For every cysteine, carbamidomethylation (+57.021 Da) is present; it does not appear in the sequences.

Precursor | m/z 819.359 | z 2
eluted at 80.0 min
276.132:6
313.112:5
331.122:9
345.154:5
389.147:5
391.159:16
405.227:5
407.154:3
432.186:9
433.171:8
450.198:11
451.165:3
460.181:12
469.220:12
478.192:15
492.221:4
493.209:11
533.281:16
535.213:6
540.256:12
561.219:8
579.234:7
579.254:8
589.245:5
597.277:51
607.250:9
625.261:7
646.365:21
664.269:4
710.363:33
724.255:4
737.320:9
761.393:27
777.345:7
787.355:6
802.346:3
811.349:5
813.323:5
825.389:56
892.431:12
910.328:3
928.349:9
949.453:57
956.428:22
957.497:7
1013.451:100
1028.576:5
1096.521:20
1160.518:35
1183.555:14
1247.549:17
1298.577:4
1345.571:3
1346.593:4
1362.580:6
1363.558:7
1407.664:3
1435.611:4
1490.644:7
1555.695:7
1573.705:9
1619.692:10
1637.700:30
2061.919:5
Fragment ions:
y3: 469.220
y4: 540.256
y5: 597.277
y6: 710.363
y7: 825.389
y8: 956.428
y9: 1013.451
y10: 1160.518
y11: 1247.549
y12: 1362.580
y14: 1490.644
b3: 276.132
b4: 391.159
b5: 478.192
b6: 625.261
b8: 813.323
b9: 928.349
y5-CH4SO: 533.281
y6-CH4SO: 646.365
y7-CH4SO: 761.393
y8-CH4SO: 892.431
y9-CH4SO: 949.453
y10-CH4SO: 1096.521
y11-CH4SO: 1183.555
y12-CH4SO: 1298.577
b5-H2O: 460.181
b6-H2O: 607.250
b7-H2O: 664.269
b9-H2O: 910.328
a5: 450.198
precursor-CH4SO++: 787.355
precursor: 1637.700
int GADS: 331.122
int DSFG: 407.154
int FGMD: 451.165
Sequences that fit:
1. FGADSFGMDLGAFM[+15.9949]R (confidence 0.99)
Mods: oxidation on M14; Formula: C72H104N18O22S2; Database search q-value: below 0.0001; Protein: Fibrinogen alpha chain (LOC106578169, A0A1S3N9Y0); Position in protein: 453-467; Residues the ladder does not order: G2-A3, F13-R15

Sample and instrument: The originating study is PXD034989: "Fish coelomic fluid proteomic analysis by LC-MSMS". The peptides result from digestion with trypsin. Spectra were acquired on timsTOF Pro.